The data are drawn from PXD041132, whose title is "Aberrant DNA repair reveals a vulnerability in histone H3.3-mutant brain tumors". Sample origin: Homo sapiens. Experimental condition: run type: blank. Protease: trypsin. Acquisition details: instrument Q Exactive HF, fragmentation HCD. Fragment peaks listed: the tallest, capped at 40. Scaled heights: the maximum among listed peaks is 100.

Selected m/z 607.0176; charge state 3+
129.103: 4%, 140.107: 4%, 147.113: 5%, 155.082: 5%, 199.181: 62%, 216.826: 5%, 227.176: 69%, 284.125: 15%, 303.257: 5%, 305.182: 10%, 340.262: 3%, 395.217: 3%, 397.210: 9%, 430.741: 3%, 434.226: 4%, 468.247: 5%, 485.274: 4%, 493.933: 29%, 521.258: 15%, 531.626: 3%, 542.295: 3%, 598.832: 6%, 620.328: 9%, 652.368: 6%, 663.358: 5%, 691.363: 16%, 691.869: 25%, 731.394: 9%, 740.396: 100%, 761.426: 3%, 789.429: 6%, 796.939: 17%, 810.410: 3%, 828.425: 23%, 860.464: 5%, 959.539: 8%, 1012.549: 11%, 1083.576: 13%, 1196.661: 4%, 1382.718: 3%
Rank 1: LLLPGELAK(prop)HAVSEGTK
Est. probability: 0.90
Next best: none close
Modifications: propionylation on K9
Molecular formula: C82H139N21O25
Theoretical neutral mass: 1818.0251 Da
Precursor error: +3.2 ppm
Matched intensity: 91%
Bonds covered: 14 of 16
Neutral mass: 1818.031 Da
Annotation: 147.113 y1; 305.182 y3; 434.226 y4; 521.258 y5; 620.328 y6; 691.363 y7; 828.425 y8; 1012.549 y9; 1083.576 y10; 542.295 y10++; 1196.661 y11; 598.832 y11++; 663.358 y12++; 691.869 y13++; 740.396 y14++; 493.933 y14+++; 796.939 y15++; 531.626 y15+++; 227.176 b2; 340.262 b3; 129.103 y1-H2O; 810.410 y8-H2O; 731.394 y14-H2O++; 199.181 a2; 155.082 PG internal; 284.125 PGE internal; 397.210 LPGE internal; 468.247 PGELA internal; 652.368 PGELAK(prop) internal